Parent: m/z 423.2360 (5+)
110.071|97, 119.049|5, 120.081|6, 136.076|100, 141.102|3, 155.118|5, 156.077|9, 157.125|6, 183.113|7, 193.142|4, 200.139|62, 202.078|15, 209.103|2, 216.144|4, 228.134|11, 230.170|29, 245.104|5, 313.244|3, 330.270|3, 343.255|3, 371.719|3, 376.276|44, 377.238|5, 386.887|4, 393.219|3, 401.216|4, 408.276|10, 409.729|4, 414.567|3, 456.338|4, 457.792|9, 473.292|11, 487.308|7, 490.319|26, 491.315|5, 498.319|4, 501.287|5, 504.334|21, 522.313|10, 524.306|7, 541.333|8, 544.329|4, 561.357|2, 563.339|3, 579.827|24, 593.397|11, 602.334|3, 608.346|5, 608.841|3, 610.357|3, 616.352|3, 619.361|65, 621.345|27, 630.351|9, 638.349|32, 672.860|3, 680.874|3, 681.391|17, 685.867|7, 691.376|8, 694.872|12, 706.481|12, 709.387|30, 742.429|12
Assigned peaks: {"376.28": "y1", "490.32": "y2", "561.36": "y3", "343.26": "b1", "456.34": "b2", "593.40": "b3", "706.48": "b4", "457.79": "b6 2+", "522.31": "b7 2+", "579.83": "b8 2+", "386.89": "b8 3+", "630.35": "b9 2+", "694.87": "b10 2+", "473.29": "y2-NH3", "544.33": "y3-NH3", "621.35": "b9-H2O 2+", "685.87": "b10-H2O 2+", "209.10": "internal HA", "110.07": "Imm-H", "136.08": "Imm-Y", "230.17": "whole tag"}
Rank 1: [TMT6plex]-ILHLHAEDTEYANK[TMT6plex]
P(correct): 0.99
Modified residues: a TMT 6/10/11-plex tag on the N-terminus and a TMT 6/10/11-plex tag on K14
Theoretical neutral mass: 2111.1417 Da
Precursor mass error: +0.9 ppm
Matched intensity: 51%
Bonds covered: 12 of 13
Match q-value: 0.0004
Order not fixed by the main ion series: H5-A6

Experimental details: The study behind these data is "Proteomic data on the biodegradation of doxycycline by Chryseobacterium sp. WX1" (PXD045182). Source organism: Chryseobacterium sp. P567. Sample details: strain: WX1; material: cells; time: 24 h; medium: doxycycline degradation medium. The digestion used trypsin. Instrument: Orbitrap Exploris 480 (fragmentation by HCD).